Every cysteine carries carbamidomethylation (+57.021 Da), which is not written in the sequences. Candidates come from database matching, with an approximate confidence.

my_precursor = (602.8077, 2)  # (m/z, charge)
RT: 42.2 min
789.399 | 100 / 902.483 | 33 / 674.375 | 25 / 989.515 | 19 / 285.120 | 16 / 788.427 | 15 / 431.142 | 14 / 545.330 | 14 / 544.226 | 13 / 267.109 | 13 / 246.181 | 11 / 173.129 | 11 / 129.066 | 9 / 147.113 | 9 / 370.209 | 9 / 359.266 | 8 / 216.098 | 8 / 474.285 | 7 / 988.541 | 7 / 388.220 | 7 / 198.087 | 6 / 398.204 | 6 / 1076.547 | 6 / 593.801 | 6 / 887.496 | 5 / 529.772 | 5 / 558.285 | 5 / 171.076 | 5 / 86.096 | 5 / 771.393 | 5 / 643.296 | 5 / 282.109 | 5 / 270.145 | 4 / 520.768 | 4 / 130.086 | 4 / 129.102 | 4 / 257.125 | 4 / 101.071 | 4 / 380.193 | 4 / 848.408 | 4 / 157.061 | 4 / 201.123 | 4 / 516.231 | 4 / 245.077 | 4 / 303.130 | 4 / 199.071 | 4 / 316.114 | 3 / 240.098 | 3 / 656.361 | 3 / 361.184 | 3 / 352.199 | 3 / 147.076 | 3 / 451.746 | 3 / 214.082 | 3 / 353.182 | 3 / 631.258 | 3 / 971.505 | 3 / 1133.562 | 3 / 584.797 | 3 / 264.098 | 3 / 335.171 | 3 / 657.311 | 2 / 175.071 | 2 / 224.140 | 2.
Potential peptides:
1. AGSSIDEADIVK, 0.99
Matched intensity: 71%
Cleavages seen: 10 of 11
Observed mass: 1203.601 Da
Fragment annotation:
- imm. L/I, 86.096
- a2, 101.071
- b2, 129.066
- y1-H2O, 129.102
- y1-NH3, 130.086
- int(SS-CO), 147.076
- y1, 147.113
- int(SS-H2O), 157.061
- int(SI-CO), 173.129
- int(SS), 175.071
- b3-H2O, 198.087
- int(SI), 201.123
- b3, 216.098
- int(DE), 245.077
- y2, 246.181
- b4-H2O, 285.120
- b4, 303.130
- int(DEA), 316.114
- y3, 359.266
- b5-H2O, 398.204
- int(DEAD), 431.142
- y8 2+, 451.746
- y10-H2O 2+, 529.772
- y5, 545.330
- y11-H2O 2+, 558.285
- precursor-H2O 2+, 593.801
- y6-H2O, 656.361
- y6, 674.375
- y7-H2O, 771.393
- y7, 789.399
- y8, 902.483
- y9-H2O, 971.505
- y9, 989.515
- y10, 1076.547
- y11, 1133.562

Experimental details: The origin of the sample is Lathyrus oleraceus. Sample details: material: chloroplast membrane fraction; extract: sucrose gradient membrane fraction, in-gel tryptic digest. Protein digestion was performed with trypsin. What were the spectra measured on? Orbitrap Eclipse.